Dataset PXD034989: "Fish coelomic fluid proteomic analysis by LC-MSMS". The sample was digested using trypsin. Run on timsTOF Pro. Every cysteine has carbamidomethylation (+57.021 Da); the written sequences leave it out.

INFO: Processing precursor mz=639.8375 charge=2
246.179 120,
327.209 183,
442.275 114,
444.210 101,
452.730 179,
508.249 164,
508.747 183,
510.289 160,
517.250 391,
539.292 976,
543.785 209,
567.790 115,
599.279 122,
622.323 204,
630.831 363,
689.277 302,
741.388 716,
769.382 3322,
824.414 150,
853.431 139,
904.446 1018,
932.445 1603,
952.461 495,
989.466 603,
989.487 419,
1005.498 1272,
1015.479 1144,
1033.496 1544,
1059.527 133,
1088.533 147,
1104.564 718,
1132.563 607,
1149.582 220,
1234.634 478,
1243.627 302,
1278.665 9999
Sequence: GLRPDTEYTVK
Confidence: very high, 99%
Molecular formula: C56H91N15O19 | Calculated mass: 1277.6616 Da | Matched intensity: 87% | Order not shown by the fragments: G1-R3, P4-D5, T6-E7
Annotated peaks:
p	1278.665
b7	769.382
b8	932.445
b9	1033.496
a9	1005.498
b9-H2O	1015.479
a8	904.446
b5	539.292
a10	1104.564
a7	741.388
b10	1132.563
y8	952.461
b9^2	517.250
p-H2O^2	630.831
b6-H2O	622.323
b3	327.209
b9-H2O^2 iso1	508.747
b9-H2O^2	508.249
y4	510.289
y2	246.179